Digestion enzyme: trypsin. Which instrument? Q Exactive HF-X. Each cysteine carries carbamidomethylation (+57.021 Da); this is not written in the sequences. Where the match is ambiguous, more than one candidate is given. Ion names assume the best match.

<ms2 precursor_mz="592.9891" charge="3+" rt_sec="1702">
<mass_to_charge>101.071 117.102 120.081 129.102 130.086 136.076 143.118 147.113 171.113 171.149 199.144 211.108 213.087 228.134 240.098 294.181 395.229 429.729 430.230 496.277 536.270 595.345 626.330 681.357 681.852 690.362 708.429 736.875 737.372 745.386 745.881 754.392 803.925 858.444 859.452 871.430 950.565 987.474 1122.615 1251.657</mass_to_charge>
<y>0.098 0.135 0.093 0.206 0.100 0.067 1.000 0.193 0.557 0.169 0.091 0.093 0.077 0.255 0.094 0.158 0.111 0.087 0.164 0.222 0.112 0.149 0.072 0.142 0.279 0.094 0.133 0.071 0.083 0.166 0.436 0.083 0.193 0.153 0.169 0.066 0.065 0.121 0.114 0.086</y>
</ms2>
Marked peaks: y1 +K 147.11; y2 +F 294.18; y3 +T 395.23; y4 +T 496.28; y5 +V 595.35; y6 +L 708.43; y8 +NK 950.57; y10 +GD 1122.62; y11 +E 1251.66; y11++ 626.33; y12++ +Q 690.36; y13++ +Q 754.39; y14++ +V 803.93; b2 +AV 171.11; y1-H2O 129.10; y1-NH3 130.09; y12-H2O++ 681.36; y12-NH3++ 681.85; y13-H2O++ 745.39; y13-NH3++ 745.88; a2 143.12; int VV-CO 171.15; int VV 199.14; int VQ 228.13; Q immonium 101.07; F immonium 120.08
Best hit: AVVQQEGDNKLVTTFK
Probability correct: 99%
PTMs: none
Molecular formula: C78H129N21O26
Calculated monoisotopic mass: 1775.9418 Da
Precursor error: +2.1 ppm
Intensity explained: 78%
Backbone bonds with an ion: 12 of 15
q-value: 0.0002
Neutral mass: 1775.945 Da
Order not shown by the fragments: A1-V2, G7-D8, N9-K10